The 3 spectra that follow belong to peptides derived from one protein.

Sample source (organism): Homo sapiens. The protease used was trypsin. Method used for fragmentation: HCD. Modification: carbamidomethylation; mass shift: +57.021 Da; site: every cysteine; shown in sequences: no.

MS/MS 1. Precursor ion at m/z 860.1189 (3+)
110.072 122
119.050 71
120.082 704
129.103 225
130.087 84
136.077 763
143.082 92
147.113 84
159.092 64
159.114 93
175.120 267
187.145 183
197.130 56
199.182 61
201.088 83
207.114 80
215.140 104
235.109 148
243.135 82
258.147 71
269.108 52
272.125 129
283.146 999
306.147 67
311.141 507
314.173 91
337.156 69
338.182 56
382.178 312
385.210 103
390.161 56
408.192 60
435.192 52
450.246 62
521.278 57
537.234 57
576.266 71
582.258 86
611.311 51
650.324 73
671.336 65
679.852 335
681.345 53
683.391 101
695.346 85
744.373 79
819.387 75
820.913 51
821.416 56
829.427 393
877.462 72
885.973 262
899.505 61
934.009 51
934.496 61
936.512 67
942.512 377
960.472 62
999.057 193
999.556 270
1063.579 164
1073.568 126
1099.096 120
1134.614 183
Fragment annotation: 175.120 = y1; 338.182 = y2; 683.391 = y5; 679.852 = y10++; 744.373 = y11++; 829.427 = y13++; 885.973 = y14++; 942.512 = y15++; 999.057 = y16++; 1063.579 = y17++; 1099.096 = y18++; 1134.614 = y19++; 311.141 = b2; 382.178 = b3; 582.258 = b5; 695.346 = b6; 936.512 = y7-NH3; 1073.568 = y8-NH3; 671.336 = y10-NH3++; 820.913 = y13-NH3++; 877.462 = y14-NH3++; 283.146 = a2; 143.082 = internal-AA; 201.088 = internal-AE; 207.114 = internal-YA-CO; 215.140 = internal-EI-CO; 235.109 = internal-YA; 243.135 = internal-EI; 269.108 = internal-HM; 272.125 = internal-AAE; 306.147 = internal-YAA; 314.173 = internal-AEI; 385.210 = internal-AAEI; 435.192 = internal-YAAE; 110.072 = immonium H; 120.082 = immonium F; 136.077 = immonium Y; 821.416 = y13-NH3++ iso1; 999.556 = y16++ iso1
Peptide candidates:
1) FYAAEIILGLEHMHNRFVVYR - very strong

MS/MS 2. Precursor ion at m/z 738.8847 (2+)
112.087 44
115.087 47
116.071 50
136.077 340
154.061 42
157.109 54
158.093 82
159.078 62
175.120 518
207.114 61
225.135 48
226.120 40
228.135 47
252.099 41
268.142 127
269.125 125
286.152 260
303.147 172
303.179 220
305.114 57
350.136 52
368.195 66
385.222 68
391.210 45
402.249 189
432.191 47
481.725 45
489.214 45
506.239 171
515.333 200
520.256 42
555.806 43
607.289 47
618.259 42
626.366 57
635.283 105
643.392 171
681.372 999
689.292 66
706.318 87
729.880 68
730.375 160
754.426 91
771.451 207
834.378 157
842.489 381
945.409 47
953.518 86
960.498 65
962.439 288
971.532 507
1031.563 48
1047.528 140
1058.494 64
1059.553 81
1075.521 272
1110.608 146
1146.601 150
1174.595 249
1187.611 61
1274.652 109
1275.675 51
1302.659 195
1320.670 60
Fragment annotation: 175.120 = y1; 303.179 = y2; 402.249 = y3; 515.333 = y4; 643.392 = y5; 771.451 = y6; 842.489 = y7; 971.532 = y8; 681.372 = y11++; 350.136 = b3; 506.239 = b4; 635.283 = b5; 706.318 = b6; 834.378 = b7; 962.439 = b8; 481.725 = b8++; 1075.521 = b9; 1174.595 = b10; 1302.659 = b11; 157.109 = y1-H2O; 158.093 = y1-NH3; 286.152 = y2-NH3; 385.222 = y3-NH3; 626.366 = y5-NH3; 754.426 = y6-NH3; 953.518 = y8-H2O; 1110.608 = y9-NH3; 555.806 = y9-NH3++; 489.214 = b4-NH3; 618.259 = b5-NH3; 689.292 = b6-NH3; 945.409 = b8-NH3; 1058.494 = b9-NH3; 159.078 = a2; 607.289 = a5; 1047.528 = a9; 1146.601 = a10; 1274.652 = a11; 729.880 = p-H2O++; 730.375 = p-NH3++; 228.135 = internal-VQ; 391.210 = internal-AYR; 520.256 = internal-AYRE; 112.087 = immonium R-NH3; 136.077 = immonium Y
Peptide candidates:
1) DAYREAQQLVQR - very strong

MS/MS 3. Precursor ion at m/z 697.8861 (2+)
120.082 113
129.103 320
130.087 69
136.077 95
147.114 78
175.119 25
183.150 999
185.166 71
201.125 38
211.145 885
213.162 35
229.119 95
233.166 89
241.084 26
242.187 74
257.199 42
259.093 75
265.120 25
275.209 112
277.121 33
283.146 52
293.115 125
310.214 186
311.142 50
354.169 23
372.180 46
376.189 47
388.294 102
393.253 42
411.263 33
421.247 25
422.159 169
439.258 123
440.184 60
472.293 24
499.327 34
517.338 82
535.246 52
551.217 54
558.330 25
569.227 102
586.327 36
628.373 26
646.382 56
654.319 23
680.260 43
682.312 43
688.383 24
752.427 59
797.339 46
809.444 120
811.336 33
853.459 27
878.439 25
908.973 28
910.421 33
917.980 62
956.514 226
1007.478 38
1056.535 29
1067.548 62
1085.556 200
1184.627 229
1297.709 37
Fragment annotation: 147.114 = y1; 275.209 = y2; 388.294 = y3; 517.338 = y4; 646.382 = y5; 809.444 = y6; 956.514 = y7; 1085.556 = y8; 1184.627 = y9; 1297.709 = y10; 211.145 = b2; 310.214 = b3; 439.258 = b4; 586.327 = b5; 878.439 = b7; 1007.478 = b8; 129.103 = y1-H2O; 130.087 = y1-NH3; 257.199 = y2-H2O; 499.327 = y4-H2O; 628.373 = y5-H2O; 1067.548 = y8-H2O; 421.247 = b4-H2O; 183.150 = a2; 411.263 = a4; 558.330 = a5; 185.166 = internal-LV-CO; 201.125 = internal-VE-CO; 213.162 = internal-LV; 229.119 = internal-VE; 241.084 = internal-EE-H2O; 242.187 = internal-IK; 259.093 = internal-EE; 265.120 = internal-YE-CO; 277.121 = internal-EF; 283.146 = internal-FY-CO; 293.115 = internal-YE; 311.142 = internal-FY; 354.169 = internal-EEI-H2O; 372.180 = internal-EEI; 376.189 = internal-VEF; 422.159 = internal-YEE; 440.184 = internal-EFY; 535.246 = internal-YEEI; 569.227 = internal-EFYE; 120.082 = immonium F; 136.077 = immonium Y
Peptide candidates:
1) PLVEFYEEIKK - very strong

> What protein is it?
Beta-adrenergic receptor kinase 1 (GRK2, P25098).

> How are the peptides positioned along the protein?
PLVEFYEEIKK (81-91), FYAAEIILGLEHMHNRFVVYR (296-316), DAYREAQQLVQR (649-660).

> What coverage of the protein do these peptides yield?
44 of 689 amino acid residues (6%).